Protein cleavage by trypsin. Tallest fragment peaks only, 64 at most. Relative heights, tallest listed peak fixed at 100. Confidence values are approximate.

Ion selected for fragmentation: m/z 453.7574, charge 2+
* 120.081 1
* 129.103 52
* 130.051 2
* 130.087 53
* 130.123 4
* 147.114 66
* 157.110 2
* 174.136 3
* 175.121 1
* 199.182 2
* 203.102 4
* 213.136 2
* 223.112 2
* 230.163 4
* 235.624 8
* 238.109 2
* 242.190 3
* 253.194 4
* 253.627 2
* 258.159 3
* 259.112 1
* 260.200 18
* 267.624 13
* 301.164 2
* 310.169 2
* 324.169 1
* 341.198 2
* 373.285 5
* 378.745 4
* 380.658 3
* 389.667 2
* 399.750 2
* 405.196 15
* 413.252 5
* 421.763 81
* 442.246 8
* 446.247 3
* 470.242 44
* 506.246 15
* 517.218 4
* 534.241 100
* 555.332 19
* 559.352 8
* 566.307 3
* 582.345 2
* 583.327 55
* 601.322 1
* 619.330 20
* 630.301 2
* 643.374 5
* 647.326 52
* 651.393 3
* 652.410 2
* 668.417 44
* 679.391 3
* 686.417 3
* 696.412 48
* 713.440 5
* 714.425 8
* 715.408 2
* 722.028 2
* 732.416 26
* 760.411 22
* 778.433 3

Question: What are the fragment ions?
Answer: 129.103 y1-H2O, 130.087 y1-NH3, 147.114 y1, 230.163 a2, 242.190 y2-H2O, 258.159 b2, 259.112 b4-NH3^2+, 260.200 y2, 267.624 b4^2+, 324.169 b5^2+, 341.198 b3-CH4SO, 373.285 y3, 405.196 b3, 421.763 prec-CH4SO^2+, 470.242 b4-CH4SO, 506.246 a4, 517.218 b4-NH3, 534.241 b4, 583.327 b5-CH4SO, 619.330 a5, 630.301 b5-NH3, 647.326 b5, 686.417 y6-CH4SO, 696.412 b6-CH4SO, 732.416 a6, 760.411 b6

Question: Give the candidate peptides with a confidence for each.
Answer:
* RTM[+15.9949]ELLK (0.95)

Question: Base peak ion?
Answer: m/z 534.241 is b4: the first 4 residues (RTME), charge 1+.

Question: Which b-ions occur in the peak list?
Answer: b2, b3, b4, b5 and b6.

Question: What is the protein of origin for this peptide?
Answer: Large ribosomal subunit protein eL36 (RpL36, P49630), residues 66 to 72.